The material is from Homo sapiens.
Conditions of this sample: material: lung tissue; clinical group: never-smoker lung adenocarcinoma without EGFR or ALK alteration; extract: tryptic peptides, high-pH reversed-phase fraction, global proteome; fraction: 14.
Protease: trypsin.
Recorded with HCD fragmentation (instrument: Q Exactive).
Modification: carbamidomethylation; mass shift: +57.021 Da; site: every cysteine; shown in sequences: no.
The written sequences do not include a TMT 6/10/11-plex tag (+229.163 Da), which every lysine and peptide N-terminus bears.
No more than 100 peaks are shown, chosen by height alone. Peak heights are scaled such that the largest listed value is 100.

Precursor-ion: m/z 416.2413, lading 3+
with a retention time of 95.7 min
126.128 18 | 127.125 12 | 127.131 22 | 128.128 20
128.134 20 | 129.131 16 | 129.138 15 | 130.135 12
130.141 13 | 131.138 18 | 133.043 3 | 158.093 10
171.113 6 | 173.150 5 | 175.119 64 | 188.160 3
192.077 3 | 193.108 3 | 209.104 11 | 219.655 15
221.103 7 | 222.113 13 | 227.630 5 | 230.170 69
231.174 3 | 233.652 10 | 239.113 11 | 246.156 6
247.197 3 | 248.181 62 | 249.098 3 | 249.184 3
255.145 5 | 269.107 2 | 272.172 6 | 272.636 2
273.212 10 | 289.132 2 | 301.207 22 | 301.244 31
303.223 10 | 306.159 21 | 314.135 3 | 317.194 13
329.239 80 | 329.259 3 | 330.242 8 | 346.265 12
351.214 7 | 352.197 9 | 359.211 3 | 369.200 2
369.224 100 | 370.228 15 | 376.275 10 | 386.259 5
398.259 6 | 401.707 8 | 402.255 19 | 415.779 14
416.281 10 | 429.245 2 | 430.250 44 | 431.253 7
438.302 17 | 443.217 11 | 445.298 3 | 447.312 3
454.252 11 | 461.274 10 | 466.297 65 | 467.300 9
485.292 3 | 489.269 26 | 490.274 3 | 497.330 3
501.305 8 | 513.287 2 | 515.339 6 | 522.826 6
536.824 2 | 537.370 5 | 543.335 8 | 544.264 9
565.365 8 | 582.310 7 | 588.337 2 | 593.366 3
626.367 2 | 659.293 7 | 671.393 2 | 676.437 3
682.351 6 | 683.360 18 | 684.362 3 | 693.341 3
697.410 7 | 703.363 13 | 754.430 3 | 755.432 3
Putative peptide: VHVPTDPPR
Conf.: near certain
Other contenders: none
Modified residues: only the fixed ones | Intensity explained: 55% | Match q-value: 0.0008 | Protein: F-box/WD repeat-containing protein 9 (FBXW9, Q5XUX1) | Precursor neutral mass: 1245.702 Da
Matched peaks:
mz,ion
369.224,y3
329.239,b1
230.170,tag ion
466.297,b2
175.119,y1
301.244,a1
127.131,reporter
128.134,reporter
128.128,reporter
126.128,reporter
131.138,reporter
438.302,a2
129.131,reporter
129.138,reporter
370.228,y3 isotope
130.141,reporter
127.125,reporter
130.135,reporter
158.093,y1-NH3
233.652,b2(2+)
467.300,b2 isotope
352.197,y3-NH3
330.242,b1 isotope
565.365,b3
351.214,y3-H2O
272.172,y2
682.351,y6
255.145,y2-NH3
537.370,a3
231.174,tag ion isotope
314.135,PTD internal
Probable second peptide in the scan: VCVDTHMR [z=3] - y2 306.159, y3 443.217, b2 489.269, y4 544.264, b3 588.337, y5 659.293, b4 703.363